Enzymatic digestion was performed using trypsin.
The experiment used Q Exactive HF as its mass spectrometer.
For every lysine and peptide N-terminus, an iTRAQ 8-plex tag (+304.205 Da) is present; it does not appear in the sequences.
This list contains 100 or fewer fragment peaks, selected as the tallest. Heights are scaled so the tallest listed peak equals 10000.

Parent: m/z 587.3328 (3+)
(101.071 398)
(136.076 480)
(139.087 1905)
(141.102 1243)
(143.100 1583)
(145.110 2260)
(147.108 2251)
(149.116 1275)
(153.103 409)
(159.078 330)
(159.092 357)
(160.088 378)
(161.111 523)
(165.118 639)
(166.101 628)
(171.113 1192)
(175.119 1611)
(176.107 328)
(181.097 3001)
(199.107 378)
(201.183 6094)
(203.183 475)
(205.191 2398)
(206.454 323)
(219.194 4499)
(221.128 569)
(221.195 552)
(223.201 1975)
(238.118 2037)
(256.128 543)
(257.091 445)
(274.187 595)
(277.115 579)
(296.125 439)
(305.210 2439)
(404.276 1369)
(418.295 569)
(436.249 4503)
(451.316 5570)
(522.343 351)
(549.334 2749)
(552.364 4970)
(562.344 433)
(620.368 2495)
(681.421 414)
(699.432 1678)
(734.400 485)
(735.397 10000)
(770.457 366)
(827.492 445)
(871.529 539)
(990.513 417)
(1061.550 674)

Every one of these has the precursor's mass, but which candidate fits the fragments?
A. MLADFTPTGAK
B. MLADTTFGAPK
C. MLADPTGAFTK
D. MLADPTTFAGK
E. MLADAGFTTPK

Candidate C: MLADPTGAFTK.

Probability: 99%
Explained peaks:
int. PT-CO	171.11
int. PT-H2O	181.10
int. PT	199.11
int. PTG-H2O	238.12
int. PTG	256.13
intact tag	305.21
b1	436.25
y1	451.32
b2	549.33
y2	552.36
b3	620.37
y3-H2O	681.42
y3	699.43
b4	735.40
y4	770.46
y5	827.49
b7	990.51
b8	1061.55